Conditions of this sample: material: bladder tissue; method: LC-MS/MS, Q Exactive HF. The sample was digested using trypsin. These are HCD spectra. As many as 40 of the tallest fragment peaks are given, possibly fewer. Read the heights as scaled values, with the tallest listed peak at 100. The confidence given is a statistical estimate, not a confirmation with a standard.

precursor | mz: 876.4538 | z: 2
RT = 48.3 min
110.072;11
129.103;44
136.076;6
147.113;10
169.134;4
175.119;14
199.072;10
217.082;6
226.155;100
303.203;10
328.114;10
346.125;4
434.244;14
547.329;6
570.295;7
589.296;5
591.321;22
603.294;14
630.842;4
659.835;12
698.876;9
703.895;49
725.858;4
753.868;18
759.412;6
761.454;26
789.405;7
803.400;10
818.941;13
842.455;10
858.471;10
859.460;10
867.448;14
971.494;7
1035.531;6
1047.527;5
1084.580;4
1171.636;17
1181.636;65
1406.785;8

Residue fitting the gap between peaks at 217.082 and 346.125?
For a gap of 129.043, the match is glutamate (E), with residue mass 129.043.

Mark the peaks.
226.16 internal PK | 1181.64 y11 | 703.90 y13++ | 129.10 y1-H2O | 591.32 y11++ | 753.87 b14++ | 434.24 y4 | 603.29 b11++ | 867.45 parent-H2O++ | 818.94 y15++ | 659.84 b12++ | 110.07 imm H | 199.07 b2-H2O | 303.20 y3 | 328.11 b3-H2O | 803.40 b15++ | 842.46 y8 | 147.11 y1 | 1406.79 y13 | 971.49 y9 | 759.41 y14-H2O++ | 217.08 b2 | 547.33 y5 | 1084.58 y10 | 346.13 b3

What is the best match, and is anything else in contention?
DTEPKPLEGTHLMGVK
Probability: 99%
Other possibilities: n/a

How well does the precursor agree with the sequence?
Error +0.4 ppm vs. calculated m/z 876.4535.

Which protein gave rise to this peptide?
Ferroportin (SLC40A1, Q9NP59), residues 254 to 269.

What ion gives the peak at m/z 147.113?
At m/z 147.113: y1, corresponding to the last residue (K), charge 1+.